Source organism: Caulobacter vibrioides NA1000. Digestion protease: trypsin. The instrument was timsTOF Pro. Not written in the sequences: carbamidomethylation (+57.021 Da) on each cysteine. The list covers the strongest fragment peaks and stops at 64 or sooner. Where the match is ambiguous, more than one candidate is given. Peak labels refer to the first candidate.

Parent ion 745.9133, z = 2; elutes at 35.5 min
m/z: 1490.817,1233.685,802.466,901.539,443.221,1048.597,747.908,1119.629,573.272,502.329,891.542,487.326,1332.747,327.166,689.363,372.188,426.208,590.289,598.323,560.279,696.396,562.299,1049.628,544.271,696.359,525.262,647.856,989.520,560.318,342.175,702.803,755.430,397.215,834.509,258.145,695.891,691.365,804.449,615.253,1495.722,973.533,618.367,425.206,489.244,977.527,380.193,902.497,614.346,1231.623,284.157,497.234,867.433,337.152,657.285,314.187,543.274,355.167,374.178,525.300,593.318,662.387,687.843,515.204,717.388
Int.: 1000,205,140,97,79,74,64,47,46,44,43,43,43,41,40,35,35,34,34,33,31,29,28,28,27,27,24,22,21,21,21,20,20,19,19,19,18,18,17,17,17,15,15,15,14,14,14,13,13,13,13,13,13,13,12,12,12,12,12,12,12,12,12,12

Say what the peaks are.
| m/z | ion |
|---|---|
| 502.329 | y4 |
| 802.466 | y7 +GKD |
| 901.539 | y8 +V |
| 1048.597 | y9 +F |
| 1119.629 | y10 +A |
| 560.318 | y10^2+ |
| 1233.685 | y11 +N |
| 1332.747 | y12 +V |
| 258.145 | b3 +TGV |
| 372.188 | b4 +N |
| 443.221 | b5 +A |
| 590.289 | b6 +F |
| 689.363 | b7 +V |
| 989.520 | b10 +GKD |
| 1231.623 | b12 +EL |
| 355.167 | b4-NH3 |
| 425.206 | b5-H2O |
| 573.272 | b6-NH3 |
| 562.299 | a6 |
| 1490.817 | parent |
| 342.175 | internal GVNA |

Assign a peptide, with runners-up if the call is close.
TGVNAFVGKDELLK
How sure: 99%

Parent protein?
Pyruvate dehydrogenase E1 component subunit alpha (pdhA, A0A0H3C8U6), residues 17 to 30.

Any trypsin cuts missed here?
No cut occurred after K9, so the count is 1.

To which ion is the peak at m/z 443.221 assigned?
The ion b5 accounts for m/z 443.221: the first 5 residues (TGVNA), charge 1+.

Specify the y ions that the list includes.
y4, y7, y8, y9, y10, y11 and y12.